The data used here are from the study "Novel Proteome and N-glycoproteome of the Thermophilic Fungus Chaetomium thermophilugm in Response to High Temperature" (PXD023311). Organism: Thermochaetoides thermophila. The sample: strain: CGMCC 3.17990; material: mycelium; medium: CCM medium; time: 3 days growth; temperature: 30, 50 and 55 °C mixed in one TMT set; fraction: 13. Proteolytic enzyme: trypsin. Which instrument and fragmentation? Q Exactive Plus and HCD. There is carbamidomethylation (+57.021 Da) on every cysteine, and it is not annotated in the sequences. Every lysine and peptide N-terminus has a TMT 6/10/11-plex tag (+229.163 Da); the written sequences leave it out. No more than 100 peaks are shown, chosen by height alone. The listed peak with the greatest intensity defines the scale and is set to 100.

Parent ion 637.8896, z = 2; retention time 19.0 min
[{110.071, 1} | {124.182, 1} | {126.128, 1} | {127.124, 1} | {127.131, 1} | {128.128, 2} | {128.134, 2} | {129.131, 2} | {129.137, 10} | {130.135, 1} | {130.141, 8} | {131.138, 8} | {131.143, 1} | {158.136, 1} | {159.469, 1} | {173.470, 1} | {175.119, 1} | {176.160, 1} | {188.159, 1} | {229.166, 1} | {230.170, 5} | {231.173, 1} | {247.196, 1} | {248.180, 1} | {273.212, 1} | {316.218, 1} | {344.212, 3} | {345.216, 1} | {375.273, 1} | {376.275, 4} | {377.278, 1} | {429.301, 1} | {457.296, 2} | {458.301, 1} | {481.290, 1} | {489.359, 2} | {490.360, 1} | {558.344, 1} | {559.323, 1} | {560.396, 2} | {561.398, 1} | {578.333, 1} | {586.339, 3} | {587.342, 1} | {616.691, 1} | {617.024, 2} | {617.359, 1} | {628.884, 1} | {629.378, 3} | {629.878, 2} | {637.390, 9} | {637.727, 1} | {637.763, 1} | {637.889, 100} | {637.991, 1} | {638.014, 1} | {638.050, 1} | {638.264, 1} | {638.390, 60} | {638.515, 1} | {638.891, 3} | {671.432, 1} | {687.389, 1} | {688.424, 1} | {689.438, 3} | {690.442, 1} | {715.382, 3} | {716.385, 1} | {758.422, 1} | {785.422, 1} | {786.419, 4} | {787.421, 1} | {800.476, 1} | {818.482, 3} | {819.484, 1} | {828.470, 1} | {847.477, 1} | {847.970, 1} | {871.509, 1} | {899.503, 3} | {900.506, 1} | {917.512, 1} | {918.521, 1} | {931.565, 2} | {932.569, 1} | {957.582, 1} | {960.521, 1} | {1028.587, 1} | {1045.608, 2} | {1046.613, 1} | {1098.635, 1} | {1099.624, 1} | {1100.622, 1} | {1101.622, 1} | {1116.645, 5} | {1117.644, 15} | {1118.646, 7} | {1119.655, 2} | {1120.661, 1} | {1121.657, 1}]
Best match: NLEEAIK [very strong]
Mods: only the fixed ones | Formula: C51[13C]8H101N11[15N]2O17 | Intensity explained: 61% | Neutral mass: 1273.765 Da | Order not shown by the fragments: none
Peak identities: parent++ (637.89), reporter ion (129.14), reporter ion (130.14), reporter ion (131.14), cleaved tag (230.17), y1 (376.28), b5 (786.42), parent-NH3++ (629.38), b1 (344.21), b3 (586.34), y4 (689.44), b4 (715.38), b6 (899.50), y5 (818.48), y3 (560.40), y6 (931.57), reporter ion (128.13), parent-NH3++ M+1 (629.88), b2 (457.30), reporter ion (129.13), reporter ion (128.13), y2 (489.36), parent-H2O++ (628.88), b6 M+1 (900.51), b5 M+1 (787.42), reporter ion (127.12), a2 (429.30), reporter ion (127.13), y6 M+1 (932.57), b4 M+1 (716.39), y5 M+1 (819.48), reporter ion (126.13), y4 M+1 (690.44), a1 (316.22), y3 M+1 (561.40), a4 (687.39), y1 M+1 (377.28), b3 M+1 (587.34), a5 (758.42), a3 (558.34), reporter ion (130.14), a6 (871.51), cleaved tag M+1 (231.17), y5-H2O (800.48), b1 M+1 (345.22), y2 M+1 (490.36), b2 M+1 (458.30), y4-H2O (671.43), reporter ion (131.14)